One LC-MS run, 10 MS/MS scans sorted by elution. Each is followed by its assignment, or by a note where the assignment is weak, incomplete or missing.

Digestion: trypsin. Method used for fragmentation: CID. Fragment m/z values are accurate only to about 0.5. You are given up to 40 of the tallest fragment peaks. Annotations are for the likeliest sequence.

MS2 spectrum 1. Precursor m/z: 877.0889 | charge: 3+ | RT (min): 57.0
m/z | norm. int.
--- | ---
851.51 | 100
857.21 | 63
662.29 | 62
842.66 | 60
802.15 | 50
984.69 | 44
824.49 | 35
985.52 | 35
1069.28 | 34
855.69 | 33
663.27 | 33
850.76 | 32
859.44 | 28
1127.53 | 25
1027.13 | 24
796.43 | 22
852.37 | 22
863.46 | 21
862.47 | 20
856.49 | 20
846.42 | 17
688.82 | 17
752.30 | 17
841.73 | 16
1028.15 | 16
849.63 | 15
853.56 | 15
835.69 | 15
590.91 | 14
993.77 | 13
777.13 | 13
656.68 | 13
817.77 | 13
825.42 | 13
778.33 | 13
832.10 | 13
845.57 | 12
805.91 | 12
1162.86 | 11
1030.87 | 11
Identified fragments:
662.29 y5
862.47 y13++
1027.13 y16++
1127.53 y18++
1162.86 y19++
824.49 y20+++
752.30 b13++
984.69 b17++
859.44 y7-NH3
663.27 y5 M+1
ID: GTFASLSELH[Carbamidomethyl]C[Carbamidomethyl]DKLHVDPENFR (prob. 15%) or GTFASLSELHC[Carbamidomethyl]DKLH[Carbamidomethyl]VDPENFR (prob. 10%) or GTFASLSELHC[Carbamidomethyl]D[Carbamidomethyl]KLHVDPENFR (prob. 5%) or GTFASLSELHC[Carbamidomethyl]DK[Carbamidomethyl]LHVDPENFR (prob. 5%) or other (prob. 65%)
Precursor neutral mass: 2628.245 Da

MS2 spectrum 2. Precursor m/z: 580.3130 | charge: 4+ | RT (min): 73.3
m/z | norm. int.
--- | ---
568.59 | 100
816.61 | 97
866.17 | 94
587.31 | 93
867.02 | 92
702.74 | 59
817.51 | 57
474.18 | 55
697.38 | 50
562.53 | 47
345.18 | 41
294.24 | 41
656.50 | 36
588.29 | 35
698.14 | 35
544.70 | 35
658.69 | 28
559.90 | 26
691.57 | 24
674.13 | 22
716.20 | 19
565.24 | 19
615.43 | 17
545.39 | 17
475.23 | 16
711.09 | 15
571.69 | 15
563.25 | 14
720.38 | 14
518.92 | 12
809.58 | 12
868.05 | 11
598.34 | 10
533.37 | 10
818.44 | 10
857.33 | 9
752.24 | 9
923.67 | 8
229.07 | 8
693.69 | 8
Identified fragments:
345.18 y3
474.18 y4
587.31 y5
294.24 y5++
697.38 y18+++
229.07 b2
866.17 b15++
475.23 y4 M+1
588.29 y5 M+1
ID: LDPHLVLDQLRC[Carbamidomethyl]N[Deamidated]GVLEGIR (prob. 35%) or LDPHLVLDQLR[Deamidated]C[Carbamidomethyl]NGVLEGIR (prob. 20%) or other (prob. 45%)
Precursor neutral mass: 2317.223 Da

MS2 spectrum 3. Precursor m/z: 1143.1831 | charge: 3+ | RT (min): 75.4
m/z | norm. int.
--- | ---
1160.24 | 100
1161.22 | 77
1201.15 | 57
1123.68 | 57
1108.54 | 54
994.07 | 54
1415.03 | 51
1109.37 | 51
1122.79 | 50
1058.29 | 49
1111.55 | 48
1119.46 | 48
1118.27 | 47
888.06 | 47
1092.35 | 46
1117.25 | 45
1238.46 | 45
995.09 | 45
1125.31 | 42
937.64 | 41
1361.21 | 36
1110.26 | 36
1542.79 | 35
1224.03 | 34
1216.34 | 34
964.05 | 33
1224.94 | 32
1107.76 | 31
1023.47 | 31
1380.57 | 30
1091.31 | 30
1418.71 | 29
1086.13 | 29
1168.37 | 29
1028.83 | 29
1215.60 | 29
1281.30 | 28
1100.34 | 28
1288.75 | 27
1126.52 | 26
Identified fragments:
1108.54 y11
1380.57 y15
888.06 y18++
937.64 y19++
994.07 y20++
1058.29 y21++
1160.24 y23++
1224.03 y24++
1100.34 y31+++
1215.60 y24-NH3++ or y24-H2O++
ID: ESESC[Carbamidomethyl]DC[Carbamidomethyl]LQGFQIVH[Carbamidomethyl]SLGGGTGSGMGTLLMNK (prob. 30%) or other (prob. 70%)
Precursor neutral mass: 3426.527 Da

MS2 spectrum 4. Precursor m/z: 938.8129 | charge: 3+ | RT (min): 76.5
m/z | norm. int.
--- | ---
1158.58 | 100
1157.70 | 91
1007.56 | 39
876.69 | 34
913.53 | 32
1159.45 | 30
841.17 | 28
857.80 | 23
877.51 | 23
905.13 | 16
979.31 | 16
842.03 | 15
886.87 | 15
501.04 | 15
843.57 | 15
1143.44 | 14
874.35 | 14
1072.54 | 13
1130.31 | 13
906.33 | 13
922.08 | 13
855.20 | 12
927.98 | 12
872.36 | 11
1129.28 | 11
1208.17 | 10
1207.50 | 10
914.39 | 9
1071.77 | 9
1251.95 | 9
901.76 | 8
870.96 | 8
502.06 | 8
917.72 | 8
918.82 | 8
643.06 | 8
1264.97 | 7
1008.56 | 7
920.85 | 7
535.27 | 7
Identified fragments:
872.36 y7
841.17 y14++
876.69 y15++
1071.77 y19++
1129.28 y20++
1157.70 y21++
1207.50 y22++
501.04 y8++ or b5
ID: DATNVGDEGGFAPNILENKE[Carbamidomethyl]ALELLK (prob. 15%) or DATNVGDEGGFAPNILENKEALE[Carbamidomethyl]LLK (prob. 10%) or DATNVGDEGGFAPNILE[Carbamidomethyl]NKEALELLK (prob. 5%) or other (prob. 70%)
Precursor neutral mass: 2813.417 Da

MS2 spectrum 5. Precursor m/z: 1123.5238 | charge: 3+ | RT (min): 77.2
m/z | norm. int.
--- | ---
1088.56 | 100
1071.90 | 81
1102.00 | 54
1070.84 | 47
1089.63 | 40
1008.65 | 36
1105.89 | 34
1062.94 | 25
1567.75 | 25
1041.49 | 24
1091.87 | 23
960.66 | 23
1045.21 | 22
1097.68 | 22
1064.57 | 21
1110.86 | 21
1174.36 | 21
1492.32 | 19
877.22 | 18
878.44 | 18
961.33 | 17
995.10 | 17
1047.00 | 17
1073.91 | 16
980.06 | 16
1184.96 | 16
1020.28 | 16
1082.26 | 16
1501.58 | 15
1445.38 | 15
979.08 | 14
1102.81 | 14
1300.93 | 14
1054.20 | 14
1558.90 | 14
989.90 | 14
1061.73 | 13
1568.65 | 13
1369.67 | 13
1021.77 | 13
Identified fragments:
1174.36 y24++
995.10 y29+++
1061.73 y31+++
961.33 b16++
ID: [Carbamidomethyl]-EAESC[Carbamidomethyl]DC[Carbamidomethyl]LQGFQLTHSLGGGTGSGMGTLLISK (prob. 30%) or other (prob. 70%)
Precursor neutral mass: 3367.550 Da

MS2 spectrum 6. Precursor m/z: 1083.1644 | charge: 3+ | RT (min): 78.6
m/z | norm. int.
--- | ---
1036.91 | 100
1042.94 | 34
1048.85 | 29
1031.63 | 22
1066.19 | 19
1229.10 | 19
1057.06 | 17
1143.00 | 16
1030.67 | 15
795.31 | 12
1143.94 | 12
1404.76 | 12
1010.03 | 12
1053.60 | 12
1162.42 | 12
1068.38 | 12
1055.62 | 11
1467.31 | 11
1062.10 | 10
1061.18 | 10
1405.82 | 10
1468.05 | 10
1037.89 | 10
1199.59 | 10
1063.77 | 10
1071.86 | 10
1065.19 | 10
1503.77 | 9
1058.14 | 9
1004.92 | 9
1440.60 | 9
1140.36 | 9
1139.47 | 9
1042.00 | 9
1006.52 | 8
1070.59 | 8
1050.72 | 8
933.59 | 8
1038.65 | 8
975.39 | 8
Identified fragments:
1068.38 y9
1139.47 y10
1404.76 y24++
1440.60 y25++
1030.67 y27+++
795.31 b14++
1467.31 b25++
1070.59 b10-H2O
ID: [Carbamidomethyl]-TPLAGQQFTSRDDDPYC[Carbamidomethyl]VAC[Carbamidomethyl]FGELFAPK (prob. 30%) or other (prob. 70%)
Precursor neutral mass: 3246.471 Da

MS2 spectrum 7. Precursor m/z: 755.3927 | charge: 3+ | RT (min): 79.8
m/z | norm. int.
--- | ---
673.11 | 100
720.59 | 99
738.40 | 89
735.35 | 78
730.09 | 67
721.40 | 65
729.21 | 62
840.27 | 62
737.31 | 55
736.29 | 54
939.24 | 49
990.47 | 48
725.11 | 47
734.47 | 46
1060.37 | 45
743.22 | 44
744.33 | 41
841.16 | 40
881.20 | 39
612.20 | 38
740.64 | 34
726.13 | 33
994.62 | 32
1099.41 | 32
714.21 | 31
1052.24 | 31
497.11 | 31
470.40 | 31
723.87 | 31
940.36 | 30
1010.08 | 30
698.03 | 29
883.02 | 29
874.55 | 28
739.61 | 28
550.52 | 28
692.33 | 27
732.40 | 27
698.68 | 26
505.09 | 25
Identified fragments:
497.11 y3
612.20 y4
725.11 y5
840.27 y6
939.24 y7
698.68 y11++
1099.41 b9
550.52 b9++
874.55 y14-H2O++
841.16 y6 M+1
940.36 y7 M+1
ID: TRLQQELDDLLVDLDH[Carbamidomethyl]QR (prob. 70%) or other (prob. 30%)
Precursor neutral mass: 2263.156 Da

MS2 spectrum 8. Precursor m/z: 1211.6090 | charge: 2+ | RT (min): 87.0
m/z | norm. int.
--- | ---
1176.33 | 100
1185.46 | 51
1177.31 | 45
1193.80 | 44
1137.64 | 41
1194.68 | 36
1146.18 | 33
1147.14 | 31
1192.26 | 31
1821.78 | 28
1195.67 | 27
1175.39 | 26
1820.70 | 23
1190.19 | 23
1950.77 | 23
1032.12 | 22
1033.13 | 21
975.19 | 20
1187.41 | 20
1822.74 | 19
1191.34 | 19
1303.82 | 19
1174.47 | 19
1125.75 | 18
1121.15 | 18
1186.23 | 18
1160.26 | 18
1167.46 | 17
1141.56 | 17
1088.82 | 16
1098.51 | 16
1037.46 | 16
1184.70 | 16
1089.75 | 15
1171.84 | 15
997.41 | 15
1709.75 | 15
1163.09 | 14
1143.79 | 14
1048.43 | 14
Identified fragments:
997.41 y17++
1137.64 b9
1820.70 b15
1032.12 b17++
1146.18 b19++
1821.78 b15 M+1
ID: [Carbamidomethyl]-EENVEIHQTLDQTLLELNNL (prob. 15%) or EENVEIH[Carbamidomethyl]QTLDQTLLELNNL (prob. 10%) or EENVEIHQTLD[Carbamidomethyl]QTLLELNNL (prob. 5%) or other (prob. 70%)
Precursor neutral mass: 2421.203 Da

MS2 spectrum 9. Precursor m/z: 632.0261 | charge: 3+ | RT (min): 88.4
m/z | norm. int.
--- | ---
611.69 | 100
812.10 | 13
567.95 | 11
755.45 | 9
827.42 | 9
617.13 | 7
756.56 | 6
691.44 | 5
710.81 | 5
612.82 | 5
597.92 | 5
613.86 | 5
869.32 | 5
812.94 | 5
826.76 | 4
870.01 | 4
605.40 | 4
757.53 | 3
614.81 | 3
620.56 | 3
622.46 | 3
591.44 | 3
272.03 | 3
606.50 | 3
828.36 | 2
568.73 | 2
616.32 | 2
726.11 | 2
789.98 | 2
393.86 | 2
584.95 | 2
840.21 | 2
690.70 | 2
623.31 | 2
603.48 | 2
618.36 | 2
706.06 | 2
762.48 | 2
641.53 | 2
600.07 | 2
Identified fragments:
755.45 y15++
812.10 y16++
272.03 b2
726.11 b6
ID: [Carbamidomethyl]-VDIEVLSVLASLGASVHK (prob. 35%) or VD[Carbamidomethyl]IEVLSVLASLGASVHK (prob. 5%) or other (prob. 60%)
Precursor neutral mass: 1893.056 Da

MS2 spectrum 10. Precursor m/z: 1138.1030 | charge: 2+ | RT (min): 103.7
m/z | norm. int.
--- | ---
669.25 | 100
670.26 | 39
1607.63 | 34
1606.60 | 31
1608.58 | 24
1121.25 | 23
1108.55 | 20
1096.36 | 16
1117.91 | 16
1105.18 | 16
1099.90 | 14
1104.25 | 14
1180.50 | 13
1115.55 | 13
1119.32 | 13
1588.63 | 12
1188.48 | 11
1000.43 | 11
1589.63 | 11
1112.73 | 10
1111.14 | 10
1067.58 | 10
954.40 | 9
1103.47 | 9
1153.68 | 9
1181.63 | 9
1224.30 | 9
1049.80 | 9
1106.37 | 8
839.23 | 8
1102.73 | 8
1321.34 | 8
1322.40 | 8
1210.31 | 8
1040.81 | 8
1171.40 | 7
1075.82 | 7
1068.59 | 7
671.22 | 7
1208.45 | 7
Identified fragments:
669.25 y6
839.23 y8
954.40 y9
1067.58 y10
1180.50 y11
1208.45 b11
1321.34 b12
1606.60 b15
1588.63 b15-H2O
670.26 y6 M+1
1068.59 y10 M+1
1181.63 y11 M+1
1322.40 b12 M+1
1607.63 b15 M+1
ID: N[Deamidated]GSLFEADFILLDGIPANVIR (prob. 75%) or other (prob. 25%)
Precursor neutral mass: 2274.191 Da